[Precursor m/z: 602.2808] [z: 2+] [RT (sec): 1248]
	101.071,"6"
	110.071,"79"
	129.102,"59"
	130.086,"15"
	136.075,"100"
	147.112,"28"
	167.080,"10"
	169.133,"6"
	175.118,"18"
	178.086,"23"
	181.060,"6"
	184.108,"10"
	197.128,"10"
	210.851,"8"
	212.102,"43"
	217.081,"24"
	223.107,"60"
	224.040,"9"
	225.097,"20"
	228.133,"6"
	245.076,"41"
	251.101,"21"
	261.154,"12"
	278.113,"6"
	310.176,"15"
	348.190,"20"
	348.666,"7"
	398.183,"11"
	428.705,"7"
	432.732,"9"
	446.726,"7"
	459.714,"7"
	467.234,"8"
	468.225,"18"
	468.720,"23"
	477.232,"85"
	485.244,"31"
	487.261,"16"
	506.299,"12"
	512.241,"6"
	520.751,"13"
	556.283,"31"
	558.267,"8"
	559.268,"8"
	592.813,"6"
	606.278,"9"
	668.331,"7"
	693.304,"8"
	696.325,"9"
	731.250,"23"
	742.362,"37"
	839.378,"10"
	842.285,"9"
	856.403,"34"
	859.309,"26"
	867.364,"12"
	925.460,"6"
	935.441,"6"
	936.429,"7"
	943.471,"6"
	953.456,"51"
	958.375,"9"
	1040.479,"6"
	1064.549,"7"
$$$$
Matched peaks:
y1 +K 147.11
y2 +N 261.15
y3 +S 348.19
y4 +H 485.24
y5 +A 556.28
y6 +W 742.36
y7 +N 856.40
y7^2 428.71
y8 +P 953.46
y8^2 477.23
y9 +S 1040.48
y9^2 520.75
b2 +YS 251.10
y1-H2O 129.10
y1-NH3 130.09
y4-H2O 467.23
y4-NH3 468.23
y7-NH3 839.38
y8-H2O 935.44
y8-NH3 936.43
y8-NH3^2 468.72
y9-NH3^2 512.24
a2 223.11
internal PN-CO 184.11
internal PN 212.10
internal HS 225.10
internal PNW 398.18
internal PNWAH 606.28
internal PNWAHS 693.30
H immonium 110.07
Y immonium 136.08
Best hit: YSPNWAHSNK
Match probability: 0.99
Molecular formula: C54H74N16O16
Theoretical neutral mass: 1202.5469 Da
Mass error: +0.1 ppm
Intensity explained: 69%
Cleavages seen: 9 of 9
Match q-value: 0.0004
Observed mass: 1202.547 Da

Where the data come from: The proteins were cleaved with trypsin. The data come from Q Exactive HF.